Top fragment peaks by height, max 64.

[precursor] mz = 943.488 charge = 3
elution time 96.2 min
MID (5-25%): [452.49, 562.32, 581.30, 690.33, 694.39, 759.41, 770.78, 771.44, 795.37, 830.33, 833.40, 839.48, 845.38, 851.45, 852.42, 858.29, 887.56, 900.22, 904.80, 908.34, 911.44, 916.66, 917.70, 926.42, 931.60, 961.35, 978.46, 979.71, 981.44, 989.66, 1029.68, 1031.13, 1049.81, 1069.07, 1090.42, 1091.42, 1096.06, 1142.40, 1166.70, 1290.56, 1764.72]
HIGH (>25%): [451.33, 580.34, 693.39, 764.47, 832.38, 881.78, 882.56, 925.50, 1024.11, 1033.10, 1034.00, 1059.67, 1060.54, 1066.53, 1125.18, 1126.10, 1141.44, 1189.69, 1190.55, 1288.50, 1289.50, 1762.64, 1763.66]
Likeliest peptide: [TMTpro]-LGVEN[Deamidated]C[Carbamidomethyl]YFPMFVSQSALEK[TMTpro]
Match probability: 0.90
Formula: C116[13C]14H200N24[15N]4O37S2
Calculated mass: 2827.4422 Da
Matched intensity: 61%
Backbone bonds with an ion: 11 of 18
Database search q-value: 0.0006
From protein: Bifunctional glutamate/proline--tRNA ligase (EPRS1, P07814)
Location: 1071-1089
Taxon: Homo sapiens
Precursor neutral mass: 2827.442 Da
Marked peaks: 580.34 y2; 1059.67 b16-18^2; 451.33 y1; 1288.50 b8; 693.39 y3; 1125.18 b17^2; 1033.10 b15^2; 1289.50 b8+i; 881.78 b12^2; 1189.69 b18^2; 764.47 y4; 832.38 b11^2; 1024.11 b15-18^2; 1141.44 b7; 1066.53 y7; 925.50 b13^2; 851.45 y5; 694.39 y3+i; 989.66 b14^2; 770.78 y11^2; 581.30 y2+i; 562.32 y2-18; 1142.40 b7+i; 452.49 y1+i; 852.42 y5+i; 978.46 b6

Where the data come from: The material is from Homo sapiens. Enzyme used for proteolysis: trypsin. Instrument: Orbitrap Eclipse, CID. Fragment tolerance: 0.5 m/z.